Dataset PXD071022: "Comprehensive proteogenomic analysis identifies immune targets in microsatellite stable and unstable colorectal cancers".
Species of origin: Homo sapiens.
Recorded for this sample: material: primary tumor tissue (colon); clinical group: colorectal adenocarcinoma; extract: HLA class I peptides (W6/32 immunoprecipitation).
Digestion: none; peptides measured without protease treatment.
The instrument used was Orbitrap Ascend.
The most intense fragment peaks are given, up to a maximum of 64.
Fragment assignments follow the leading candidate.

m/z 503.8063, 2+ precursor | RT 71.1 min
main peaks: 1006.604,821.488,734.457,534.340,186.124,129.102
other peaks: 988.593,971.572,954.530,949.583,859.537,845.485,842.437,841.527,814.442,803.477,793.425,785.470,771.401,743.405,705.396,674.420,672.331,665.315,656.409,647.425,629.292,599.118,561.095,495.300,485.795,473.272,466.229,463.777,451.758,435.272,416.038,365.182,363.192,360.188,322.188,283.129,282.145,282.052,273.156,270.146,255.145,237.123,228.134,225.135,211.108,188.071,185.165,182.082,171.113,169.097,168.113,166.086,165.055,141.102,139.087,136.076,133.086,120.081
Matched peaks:
- y7, 821.488
- prec, 1006.604
- y6, 734.457
- b2, 186.124
- y4, 534.340
- y7-18, 803.477
- y5, 647.425
- Imm-F, 120.081
- b8, 841.527
- y3, 435.272
- b5-18^2, 228.134
- y1, 166.086
- y8, 949.583
- b2-17, 169.097
- b3-18, 255.145
- b3, 273.156
- y2, 322.188
- b5, 473.272
- b4, 360.188
- b2-18, 168.113
Interpretation: GKSSLVLRF
Probability: 99%
PTMs: none
Monoisotopic mass: 1005.5971 Da
Precursor error: +0.9 ppm
Intensity explained: 65%
Backbone bonds with an ion: 8 of 8
Measured neutral mass: 1005.598 Da
Order taken from the database: none